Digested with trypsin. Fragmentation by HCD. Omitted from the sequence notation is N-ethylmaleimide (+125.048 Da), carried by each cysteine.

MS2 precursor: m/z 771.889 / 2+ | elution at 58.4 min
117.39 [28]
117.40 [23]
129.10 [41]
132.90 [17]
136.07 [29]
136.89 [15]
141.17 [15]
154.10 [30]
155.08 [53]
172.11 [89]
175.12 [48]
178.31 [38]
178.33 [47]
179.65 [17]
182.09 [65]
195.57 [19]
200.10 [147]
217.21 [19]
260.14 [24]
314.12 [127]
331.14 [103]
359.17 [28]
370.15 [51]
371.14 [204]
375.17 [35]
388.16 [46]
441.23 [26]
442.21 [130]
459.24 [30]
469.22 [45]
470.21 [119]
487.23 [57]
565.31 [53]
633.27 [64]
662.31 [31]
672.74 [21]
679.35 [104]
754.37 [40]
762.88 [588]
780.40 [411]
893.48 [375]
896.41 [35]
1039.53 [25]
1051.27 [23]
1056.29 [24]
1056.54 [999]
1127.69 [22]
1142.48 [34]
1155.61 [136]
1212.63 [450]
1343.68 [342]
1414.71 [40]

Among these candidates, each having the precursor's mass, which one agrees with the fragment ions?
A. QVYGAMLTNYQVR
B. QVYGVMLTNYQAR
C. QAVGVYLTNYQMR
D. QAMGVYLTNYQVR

Option D, QAMGVYLTNYQVR.

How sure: 99%
Fragment matches: 1056.54 y(8) | 762.88 p-H2O 2+ | 1212.63 y(10) | 780.40 y(6) | 893.48 y(7) | 1343.68 y(11) | 371.14 b(4)-NH3 | 200.10 b(2) | 1155.61 y(9) | 314.12 b(3)-NH3 | 470.21 b(5)-NH3 | 679.35 y(5) | 331.14 b(3) | 172.11 a(2) | 182.09 b(2)-H2O | 633.27 b(6)-NH3 | 487.23 b(5) | 565.31 y(4) | 370.15 b(4)-H2O | 175.12 y(1) | 388.16 b(4) | 469.22 b(5)-H2O | 1414.71 y(12) | 662.31 y(5)-NH3 | 459.24 a(5) | 136.07 immonium Y | 1039.53 y(8)-NH3